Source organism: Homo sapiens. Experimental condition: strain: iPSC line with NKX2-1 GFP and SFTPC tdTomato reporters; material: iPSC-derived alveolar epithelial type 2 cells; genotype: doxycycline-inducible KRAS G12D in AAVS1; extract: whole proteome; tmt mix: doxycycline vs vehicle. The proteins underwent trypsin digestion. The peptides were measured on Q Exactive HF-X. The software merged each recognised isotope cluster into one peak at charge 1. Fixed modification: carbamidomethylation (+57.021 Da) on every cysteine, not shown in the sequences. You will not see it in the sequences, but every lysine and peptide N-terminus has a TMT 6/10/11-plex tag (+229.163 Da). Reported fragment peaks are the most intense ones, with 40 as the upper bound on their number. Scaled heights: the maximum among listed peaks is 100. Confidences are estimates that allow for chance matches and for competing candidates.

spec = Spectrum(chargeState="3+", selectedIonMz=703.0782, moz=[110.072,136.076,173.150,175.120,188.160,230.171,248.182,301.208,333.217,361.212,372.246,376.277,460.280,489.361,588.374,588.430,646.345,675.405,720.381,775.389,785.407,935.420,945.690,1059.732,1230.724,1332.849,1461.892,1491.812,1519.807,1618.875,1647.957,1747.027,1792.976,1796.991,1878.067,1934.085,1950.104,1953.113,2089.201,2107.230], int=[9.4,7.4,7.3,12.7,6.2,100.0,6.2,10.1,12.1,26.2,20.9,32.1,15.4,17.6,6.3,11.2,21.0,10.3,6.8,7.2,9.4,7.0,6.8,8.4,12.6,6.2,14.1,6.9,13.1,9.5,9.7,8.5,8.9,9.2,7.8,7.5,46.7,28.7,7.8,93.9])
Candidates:
  MVADECLNKVIK - almost certain, 99%
Mods: only the fixed ones
Elemental formula: C84[13C]12H166N19[15N]3O25S2
Calculated monoisotopic mass: 2106.2150 Da
Mass error: -1.0 ppm
Matched intensity: 64%
Bonds covered: 10 of 11
Protein match: Huntingtin (HTT, P42858)
Residues the ladder does not order: A3-D4
Annotation:
intact tag: 230.171
a1: 333.217
b1: 361.212
y1: 376.277
b2: 460.280
y2: 489.361
y3: 588.430
b4: 646.345
b5: 775.389
b6: 935.420
y4: 945.690
y5: 1059.732
y7: 1332.849
y8: 1461.892
a9: 1491.812
b9: 1519.807
b10: 1618.875
y10: 1647.957
y11: 1747.027
precursor: 2107.230